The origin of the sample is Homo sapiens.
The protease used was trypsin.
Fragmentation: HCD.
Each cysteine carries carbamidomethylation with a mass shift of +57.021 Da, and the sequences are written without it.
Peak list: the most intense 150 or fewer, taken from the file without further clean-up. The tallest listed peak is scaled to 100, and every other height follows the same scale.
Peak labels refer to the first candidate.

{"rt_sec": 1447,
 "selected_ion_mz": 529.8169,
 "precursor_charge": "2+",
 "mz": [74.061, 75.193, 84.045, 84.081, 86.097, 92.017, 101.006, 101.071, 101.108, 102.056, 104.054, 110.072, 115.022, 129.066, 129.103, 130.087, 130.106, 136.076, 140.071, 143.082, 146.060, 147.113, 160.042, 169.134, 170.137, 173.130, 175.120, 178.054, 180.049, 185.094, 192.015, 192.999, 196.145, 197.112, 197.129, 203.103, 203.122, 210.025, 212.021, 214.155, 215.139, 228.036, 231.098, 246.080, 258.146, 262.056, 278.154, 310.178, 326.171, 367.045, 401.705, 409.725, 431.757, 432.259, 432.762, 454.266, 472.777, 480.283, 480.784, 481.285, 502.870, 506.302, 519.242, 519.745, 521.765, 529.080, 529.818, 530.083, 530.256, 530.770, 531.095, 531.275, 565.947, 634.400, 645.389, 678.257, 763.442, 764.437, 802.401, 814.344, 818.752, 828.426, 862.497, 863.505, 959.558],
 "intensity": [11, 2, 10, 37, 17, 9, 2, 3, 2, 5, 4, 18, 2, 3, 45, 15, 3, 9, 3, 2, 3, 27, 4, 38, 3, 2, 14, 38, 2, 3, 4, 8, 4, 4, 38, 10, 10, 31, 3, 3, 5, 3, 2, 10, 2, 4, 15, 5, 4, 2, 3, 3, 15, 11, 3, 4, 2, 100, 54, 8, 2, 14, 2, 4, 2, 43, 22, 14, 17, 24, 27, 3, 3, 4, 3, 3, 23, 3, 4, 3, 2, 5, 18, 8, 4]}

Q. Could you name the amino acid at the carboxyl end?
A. Lysine, i.e. K.

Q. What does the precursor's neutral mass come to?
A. 1057.619 Da, found by subtracting 1.00728 from the m/z and multiplying the difference by 2.

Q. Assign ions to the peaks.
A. y_1 at 147.113, y_2 at 310.178, y_4 at 506.302, y_5 at 634.400, y_6 at 763.442, y_7 at 862.497, y_7++ at 431.757, y_8 at 959.558, y_8++ at 480.283, b_2 at 197.129, y_1-H2O at 129.103, y_1-NH3 at 130.087, a_2 at 169.134, prec++ at 529.818, internal EK at 258.146, internal PVE at 326.171, internal PVEK at 454.266, imm(E-H2O) at 84.045, imm(K-NH3) at 84.081, imm(K) at 101.108, imm(E) at 102.056, imm(Y) at 136.076, y_1-H2O iso1 at 130.106, a_2 iso1 at 170.137, y_7++ iso1 at 432.259, y_7++ iso2 at 432.762, y_8++ iso1 at 480.784, y_8++ iso2 at 481.285, y_7 iso1 at 863.505

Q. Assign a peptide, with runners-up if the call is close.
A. VPVEKPVYK [0.99]

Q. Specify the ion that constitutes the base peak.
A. The peak at m/z 480.283 is y_8++: the last 8 residues (PVEKPVYK), charge 2+.

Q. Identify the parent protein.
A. DNA topoisomerase I, mitochondrial (TOP1MT, Q969P6), residues 377 to 385.